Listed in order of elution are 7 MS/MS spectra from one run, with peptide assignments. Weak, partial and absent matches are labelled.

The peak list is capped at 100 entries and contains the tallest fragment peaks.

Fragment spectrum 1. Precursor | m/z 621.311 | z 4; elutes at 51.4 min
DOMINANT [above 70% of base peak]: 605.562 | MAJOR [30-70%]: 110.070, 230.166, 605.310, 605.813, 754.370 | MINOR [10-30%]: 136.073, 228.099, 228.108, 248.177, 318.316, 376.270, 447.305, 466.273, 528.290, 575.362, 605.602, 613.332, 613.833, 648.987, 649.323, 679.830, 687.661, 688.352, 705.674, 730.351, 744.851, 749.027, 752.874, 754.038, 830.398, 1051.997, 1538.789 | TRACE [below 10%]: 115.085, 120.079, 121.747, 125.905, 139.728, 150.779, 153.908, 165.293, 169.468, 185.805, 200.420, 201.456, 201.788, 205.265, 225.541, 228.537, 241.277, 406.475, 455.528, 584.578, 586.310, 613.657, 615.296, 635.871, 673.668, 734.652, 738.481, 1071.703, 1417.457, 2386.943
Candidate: [TMT6plex]-M[Oxidation]SQVMREWEEAERQAK[TMT6plex], 0.65 or [TMT6plex]-MSQVM[Oxidation]REWEEAERQAK[TMT6plex], 0.25
Localization is not certain.
Taxon: Mus musculus
Identified fragments for the first candidate:
whole tag	230.166
y_1	376.270
y_2	447.305
y_6++	466.273
b_3-CH4SO	528.290
y_3	575.362
y_8-H2O++	586.310
precursor-CH4SO++++	605.310
precursor-CH4SO++++ iso1	605.562
precursor-CH4SO++++ iso2	605.813
y_14+++	673.668
y_9++	688.352
y_10++	752.874

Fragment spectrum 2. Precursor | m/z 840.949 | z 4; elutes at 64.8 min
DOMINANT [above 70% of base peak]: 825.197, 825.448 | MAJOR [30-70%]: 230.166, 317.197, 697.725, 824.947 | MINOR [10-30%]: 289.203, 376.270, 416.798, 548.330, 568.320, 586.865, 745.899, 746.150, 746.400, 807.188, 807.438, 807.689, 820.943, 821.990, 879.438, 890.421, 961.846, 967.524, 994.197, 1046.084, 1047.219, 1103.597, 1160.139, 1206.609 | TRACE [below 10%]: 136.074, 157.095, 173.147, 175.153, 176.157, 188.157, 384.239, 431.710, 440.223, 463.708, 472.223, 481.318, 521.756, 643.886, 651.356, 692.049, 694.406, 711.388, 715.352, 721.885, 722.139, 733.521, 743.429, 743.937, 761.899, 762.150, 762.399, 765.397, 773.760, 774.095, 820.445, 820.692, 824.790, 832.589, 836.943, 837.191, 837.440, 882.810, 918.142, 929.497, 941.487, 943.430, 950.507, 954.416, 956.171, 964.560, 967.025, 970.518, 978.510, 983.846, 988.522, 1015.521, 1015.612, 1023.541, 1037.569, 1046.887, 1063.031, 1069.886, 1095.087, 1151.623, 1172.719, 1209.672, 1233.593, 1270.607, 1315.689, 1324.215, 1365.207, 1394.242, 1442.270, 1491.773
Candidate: [TMT6plex]-SPPGM[Oxidation]NNVLDYGLDRVTNPNEVK[TMT6plex]K[TMT6plex], 0.99
Calculated monoisotopic mass: 3359.8116 Da
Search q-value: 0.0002
Taxon: Mus musculus
Identified fragments:
immonium Y	136.074
whole tag	230.166
a_1	289.203
b_1	317.197
y_1	376.270
y_3++	416.798
y_4++	481.318
y_10+++	548.330
b_4	568.320
y_6++	586.865
y_7++	643.886
b_5-CH4SO	651.356
y_8++	694.406
y_14+++	697.725
b_5	715.352
y_2	733.521
y_9++	743.937
y_23++++	761.899
y_23++++ iso1	762.150
y_23++++ iso2	762.399
b_6-CH4SO	765.397
y_16+++	773.760
y_16+++ iso1	774.095
y_10++	821.990
precursor-CH4SO++++	824.947
precursor-CH4SO++++ iso1	825.197
precursor-CH4SO++++ iso2	825.448
y_3	832.589
b_7-CH4SO	879.438
y_19+++	882.810
b_7	943.430
y_13++	964.560
b_8-CH4SO	978.510
y_23+++	1015.521
y_14-NH3++	1037.569
y_14++	1046.084
y_15-NH3++	1095.087
y_15++	1103.597
y_16-NH3++	1151.623
y_16++	1160.139
y_6	1172.719
b_10-CH4SO	1206.609
y_17++	1209.672
b_10	1270.607

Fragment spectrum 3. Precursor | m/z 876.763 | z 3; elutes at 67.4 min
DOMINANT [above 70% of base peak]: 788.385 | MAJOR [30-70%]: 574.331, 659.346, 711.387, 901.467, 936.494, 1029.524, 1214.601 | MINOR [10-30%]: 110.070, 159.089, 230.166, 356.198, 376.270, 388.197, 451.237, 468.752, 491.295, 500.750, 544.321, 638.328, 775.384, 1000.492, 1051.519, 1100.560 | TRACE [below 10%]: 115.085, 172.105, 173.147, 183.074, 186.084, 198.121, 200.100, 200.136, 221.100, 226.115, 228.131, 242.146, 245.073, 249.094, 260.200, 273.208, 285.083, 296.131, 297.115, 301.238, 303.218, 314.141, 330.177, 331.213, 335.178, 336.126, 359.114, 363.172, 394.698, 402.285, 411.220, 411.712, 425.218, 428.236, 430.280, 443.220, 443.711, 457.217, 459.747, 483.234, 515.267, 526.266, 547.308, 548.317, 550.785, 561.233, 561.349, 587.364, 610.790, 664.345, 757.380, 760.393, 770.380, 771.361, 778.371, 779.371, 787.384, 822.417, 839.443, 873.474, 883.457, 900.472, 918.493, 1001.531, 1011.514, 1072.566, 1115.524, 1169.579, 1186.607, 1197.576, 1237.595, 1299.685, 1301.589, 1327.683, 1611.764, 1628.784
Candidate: [TMT6plex]-TVNDELQANIWDPQHM[Oxidation]DK[TMT6plex], 0.99
Calculated monoisotopic mass: 2627.3055 Da
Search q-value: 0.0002
Taxon: Mus musculus
Identified fragments:
immonium H	110.070
immonium W	159.089
QA-CO internal	172.105
AN internal	186.084
PQ-CO internal	198.121
QA internal	200.100
NI-CO internal	200.136
PQ internal	226.115
NI internal	228.131
whole tag	230.166
LQ internal	242.146
DE internal	245.073
a_1	303.218
QAN internal	314.141
b_1	331.213
y_4-CH4SO++	356.198
NDE internal	359.114
PQH internal	363.172
y_1	376.270
y_4++	388.197
a_2	402.285
b_2	430.280
y_5-H2O++	443.220
y_5-NH3++	443.711
y_6-CH4SO++	468.752
y_2	491.295
y_6++	500.750
b_3	544.321
y_3-CH4SO	574.331
y_3	638.328
b_4	659.346
y_4-CH4SO	711.387
y_4-H2O	757.380
a_5	760.393
b_5-H2O	770.380
b_5-NH3	771.361
y_4	775.384
b_5	788.385
y_5-CH4SO	839.443
a_6	873.474
b_6-H2O	883.457
b_6	901.467
y_6-CH4SO	936.494
y_6	1000.492
a_7	1001.531
b_7-H2O	1011.514
b_7	1029.524
y_7-CH4SO	1051.519
a_8	1072.566
b_8	1100.560
y_7	1115.524
a_9	1186.607
b_9-NH3	1197.576
b_9	1214.601
y_8-CH4SO	1237.595
a_10	1299.685
y_8	1301.589
b_10	1327.683
b_12-NH3	1611.764
b_12	1628.784

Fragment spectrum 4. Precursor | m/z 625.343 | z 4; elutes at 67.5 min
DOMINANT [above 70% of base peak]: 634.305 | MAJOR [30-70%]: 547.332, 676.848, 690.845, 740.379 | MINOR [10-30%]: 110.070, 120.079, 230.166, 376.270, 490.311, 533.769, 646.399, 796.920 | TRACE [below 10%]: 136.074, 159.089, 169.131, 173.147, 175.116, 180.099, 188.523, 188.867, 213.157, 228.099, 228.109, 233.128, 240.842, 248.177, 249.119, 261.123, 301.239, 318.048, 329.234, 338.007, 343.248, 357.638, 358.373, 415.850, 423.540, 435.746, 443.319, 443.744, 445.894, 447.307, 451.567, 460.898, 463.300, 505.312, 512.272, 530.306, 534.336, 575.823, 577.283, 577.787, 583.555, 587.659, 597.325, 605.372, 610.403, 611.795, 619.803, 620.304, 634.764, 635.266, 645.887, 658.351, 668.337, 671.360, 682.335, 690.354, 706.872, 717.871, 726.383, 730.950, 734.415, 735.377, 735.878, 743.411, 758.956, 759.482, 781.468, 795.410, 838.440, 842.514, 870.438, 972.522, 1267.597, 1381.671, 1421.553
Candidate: [TMT6plex]-ELRDHADSNIVIM[Oxidation]LVGNK[TMT6plex], 0.98
Calculated monoisotopic mass: 2497.3728 Da
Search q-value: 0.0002
Identified fragments:
immonium H	110.070
IV internal	213.157
whole tag	230.166
IM[Oxidation]-CO internal	233.128
IM[Oxidation] internal	261.123
y_1	376.270
b_10+++	460.898
y_2	490.311
y_3-NH3	530.306
b_7++	533.769
y_3	547.332
b_8++	577.283
b_8++ iso1	577.787
b_9++	634.305
y_4	646.399
b_10-NH3++	682.335
b_10++	690.845
b_4-NH3	726.383
b_11++	740.379
b_4	743.411
y_5	759.482
b_12++	796.920
y_6-CH4SO	842.514
b_13++	870.438
b_9	1267.597

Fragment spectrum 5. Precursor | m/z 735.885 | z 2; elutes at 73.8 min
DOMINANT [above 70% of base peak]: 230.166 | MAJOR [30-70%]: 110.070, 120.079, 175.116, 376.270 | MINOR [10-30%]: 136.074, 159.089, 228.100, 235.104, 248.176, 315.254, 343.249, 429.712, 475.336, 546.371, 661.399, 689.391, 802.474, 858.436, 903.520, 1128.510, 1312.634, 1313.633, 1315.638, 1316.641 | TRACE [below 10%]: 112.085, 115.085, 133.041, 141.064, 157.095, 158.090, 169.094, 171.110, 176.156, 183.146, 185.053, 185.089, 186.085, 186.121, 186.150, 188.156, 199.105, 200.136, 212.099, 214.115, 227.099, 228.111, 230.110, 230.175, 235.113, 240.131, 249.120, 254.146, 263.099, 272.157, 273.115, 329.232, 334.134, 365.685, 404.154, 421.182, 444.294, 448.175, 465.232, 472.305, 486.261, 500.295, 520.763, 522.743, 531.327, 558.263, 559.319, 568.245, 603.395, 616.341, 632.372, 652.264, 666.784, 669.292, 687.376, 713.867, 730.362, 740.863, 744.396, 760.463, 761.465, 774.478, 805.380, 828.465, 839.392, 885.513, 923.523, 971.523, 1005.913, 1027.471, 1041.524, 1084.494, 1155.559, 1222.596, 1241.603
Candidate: [TMT6plex]-LTSTGLTFMDR, 0.99
Calculated monoisotopic mass: 1469.7751 Da
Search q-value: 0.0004
Identified fragments:
immonium R-NH3	112.085
immonium F	120.079
y_1-NH3	158.090
y_1	175.116
whole tag	230.166
TGL-H2O internal	254.146
TGL internal	272.157
y_2-NH3	273.115
a_1	315.254
b_1	343.249
y_3-NH3	404.154
y_3	421.182
b_2	444.294
b_3	531.327
y_4	568.245
b_4	632.372
y_5-NH3	652.264
a_5	661.399
y_5	669.292
b_5	689.391
a_6	774.478
b_6	802.474
y_7	839.392
b_7-H2O	885.513
b_7	903.520
y_9	1027.471
y_10	1128.510

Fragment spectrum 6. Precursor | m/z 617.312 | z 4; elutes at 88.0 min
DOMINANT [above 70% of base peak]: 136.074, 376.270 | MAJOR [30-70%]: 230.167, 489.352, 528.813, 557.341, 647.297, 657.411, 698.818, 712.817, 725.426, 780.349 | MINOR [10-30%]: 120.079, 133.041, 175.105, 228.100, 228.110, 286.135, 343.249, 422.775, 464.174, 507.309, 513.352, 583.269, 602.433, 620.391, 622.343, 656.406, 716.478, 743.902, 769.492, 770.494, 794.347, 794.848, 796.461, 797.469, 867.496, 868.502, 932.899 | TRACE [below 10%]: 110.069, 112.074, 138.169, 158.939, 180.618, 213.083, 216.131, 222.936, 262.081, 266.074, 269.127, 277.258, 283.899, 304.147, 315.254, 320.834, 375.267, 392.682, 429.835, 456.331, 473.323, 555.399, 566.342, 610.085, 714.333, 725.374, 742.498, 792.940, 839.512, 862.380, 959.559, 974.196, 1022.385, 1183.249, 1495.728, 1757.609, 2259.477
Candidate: [TMT6plex]-LFEC[Carbamidomethyl]DRDQMYYNLLK[TMT6plex], 0.99
Calculated monoisotopic mass: 2465.2489 Da
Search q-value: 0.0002
Taxon: Mus musculus
Identified fragments:
immonium F	120.079
immonium C(cam)	133.041
immonium Y	136.074
whole tag	230.167
a_1	315.254
b_1	343.249
y_1	376.270
y_2	489.352
b_7++	583.269
y_3	602.433
b_8++	647.297
b_9++	712.817
y_4	716.478
b_10++	794.347
b_10++ iso1	794.848
b_12++	932.899

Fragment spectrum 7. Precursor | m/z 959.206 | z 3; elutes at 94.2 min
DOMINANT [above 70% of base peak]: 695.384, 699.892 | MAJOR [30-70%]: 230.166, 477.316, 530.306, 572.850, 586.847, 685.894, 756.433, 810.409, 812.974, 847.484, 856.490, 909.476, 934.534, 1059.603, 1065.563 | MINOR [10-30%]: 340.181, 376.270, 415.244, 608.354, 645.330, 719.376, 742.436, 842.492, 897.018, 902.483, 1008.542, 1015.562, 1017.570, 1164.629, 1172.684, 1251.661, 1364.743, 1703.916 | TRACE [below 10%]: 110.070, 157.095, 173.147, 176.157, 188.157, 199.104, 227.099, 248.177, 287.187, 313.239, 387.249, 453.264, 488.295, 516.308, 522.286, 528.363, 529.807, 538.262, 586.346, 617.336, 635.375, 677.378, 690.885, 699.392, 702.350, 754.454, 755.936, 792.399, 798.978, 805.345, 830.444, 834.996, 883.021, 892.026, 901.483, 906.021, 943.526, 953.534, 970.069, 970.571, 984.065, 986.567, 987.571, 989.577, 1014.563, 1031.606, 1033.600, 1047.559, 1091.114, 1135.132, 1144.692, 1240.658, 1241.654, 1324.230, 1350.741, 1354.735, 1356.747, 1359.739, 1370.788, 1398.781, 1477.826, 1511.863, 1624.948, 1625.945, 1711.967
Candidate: [TMT6plex]-GQTEGK[TMT6plex]IPELLSVGVVDSMTK[TMT6plex], 0.99
Calculated monoisotopic mass: 2874.6345 Da
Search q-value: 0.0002
Taxon: Mus musculus
Identified fragments:
VG internal	157.095
PE-CO internal	199.104
PE internal	227.099
whole tag	230.166
b_1	287.187
IPE internal	340.181
y_1	376.270
a_2	387.249
b_2	415.244
IPEL internal	453.264
y_2	477.316
a_3	488.295
GK[TMT6plex]I internal	528.363
b_6++	530.306
b_7++	586.847
y_3	608.354
y_10-H2O++	617.336
b_8++	635.375
b_4	645.330
y_4-H2O	677.378
b_9-H2O++	690.885
y_4	695.384
b_9++	699.892
b_5	702.350
b_10++	756.433
y_5-H2O	792.399
y_5	810.409
b_11++	812.974
b_12-H2O++	847.484
b_12++	856.490
b_13-H2O++	897.018
b_13++	906.021
y_6	909.476
b_14++	934.534
precursor-NH3+++	953.534
b_15++	984.065
y_7	1008.542
a_6	1031.606
b_16++	1033.600
y_8-H2O	1047.559
b_6	1059.603
y_8	1065.563
b_17++	1091.114
a_7	1144.692
y_9	1164.629
b_7	1172.684
b_20-H2O++	1241.654
y_10	1251.661
y_11	1364.743
a_9	1370.788
b_9	1398.781
y_12	1477.826
b_10	1511.863
b_11	1624.948
b_11 iso1	1625.945
y_14	1703.916
b_12	1711.967

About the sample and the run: The sample was obtained from Mus musculus. Experimental condition: run type: fraction series; material: striatum; mixed conditions: vehicle + L-dopa and sitagliptin + L-dopa; fraction: fraction 11. The proteins underwent trypsin digestion. For these measurements the instrument was Orbitrap Exploris 240 and fragmentation was done by HCD.